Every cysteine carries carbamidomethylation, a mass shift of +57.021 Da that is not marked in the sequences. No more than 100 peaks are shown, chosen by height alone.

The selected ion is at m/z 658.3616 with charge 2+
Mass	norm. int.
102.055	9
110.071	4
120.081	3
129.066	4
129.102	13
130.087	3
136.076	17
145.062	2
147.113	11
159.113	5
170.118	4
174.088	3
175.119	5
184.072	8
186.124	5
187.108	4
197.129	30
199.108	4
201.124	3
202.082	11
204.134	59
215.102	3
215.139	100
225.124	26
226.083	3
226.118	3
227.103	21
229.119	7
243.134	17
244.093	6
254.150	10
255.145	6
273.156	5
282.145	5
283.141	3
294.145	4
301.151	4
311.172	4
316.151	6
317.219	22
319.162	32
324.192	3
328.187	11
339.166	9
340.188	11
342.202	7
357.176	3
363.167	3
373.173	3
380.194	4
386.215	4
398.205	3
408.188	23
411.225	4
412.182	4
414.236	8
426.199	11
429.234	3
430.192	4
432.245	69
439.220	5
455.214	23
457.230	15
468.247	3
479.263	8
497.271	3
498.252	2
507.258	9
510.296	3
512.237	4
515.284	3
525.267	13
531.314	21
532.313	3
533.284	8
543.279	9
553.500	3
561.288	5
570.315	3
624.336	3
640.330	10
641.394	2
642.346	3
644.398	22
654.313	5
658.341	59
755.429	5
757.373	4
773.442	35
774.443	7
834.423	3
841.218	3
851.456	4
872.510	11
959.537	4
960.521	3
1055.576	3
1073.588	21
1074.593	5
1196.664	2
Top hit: Q[Deamidated]LGGSVELVDIGK (99%)
PTMs: deamidation on Q1
Formula: C57H98N14O21
Monoisotopic mass: 1314.7031 Da
Error: +4.2 ppm
Bonds covered: 10 of 12
Residues whose order the peaks leave open: Q1-L2
Annotated peaks: 147.113 [y1], 204.134 [y2], 317.219 [y3], 432.245 [y4], 531.314 [y5], 644.398 [y6], 773.442 [y7], 872.510 [y8], 959.537 [y9], 1073.588 [y11], 243.134 [b2], 357.176 [b4], 543.279 [b6], 129.102 [y1-H2O], 130.087 [y1-NH3], 186.124 [y2-H2O], 187.108 [y2-NH3], 414.236 [y4-H2O], 755.429 [y7-H2O], 1055.576 [y11-H2O], 225.124 [b2-H2O], 282.145 [b3-H2O], 339.166 [b4-H2O], 426.199 [b5-H2O], 525.267 [b6-H2O], 654.313 [b7-H2O], 102.055 [a1], 215.139 [a2], 515.284 [a6], 145.062 [int GS], 184.072 [int GGS-H2O], 201.124 [int VE-CO], 202.082 [int GGS], 215.102 [int VD], 229.119 [int VE], 301.151 [int GGSV], 316.151 [int SVE], 324.192 [int VEL-H2O], 328.187 [int LVD], 342.202 [int VEL], 373.173 [int GSVE], 429.234 [int SVEL], 457.230 [int ELVD], 532.313 [y5 isotope], 774.443 [y7 isotope], 1074.593 [y11 isotope]

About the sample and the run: Sample organism: Homo sapiens. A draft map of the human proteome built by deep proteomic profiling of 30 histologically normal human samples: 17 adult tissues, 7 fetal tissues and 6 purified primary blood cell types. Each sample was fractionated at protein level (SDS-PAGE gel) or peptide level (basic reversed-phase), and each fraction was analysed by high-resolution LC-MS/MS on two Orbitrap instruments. Sample details: clinical group: histologically normal; time: adult; material: kidney; extract: basic reversed-phase peptide fractionation; method: basic reversed-phase fractionation, LTQ Orbitrap Velos; fraction: 03. The enzyme used for digestion was trypsin. Fragmentation mode: HCD.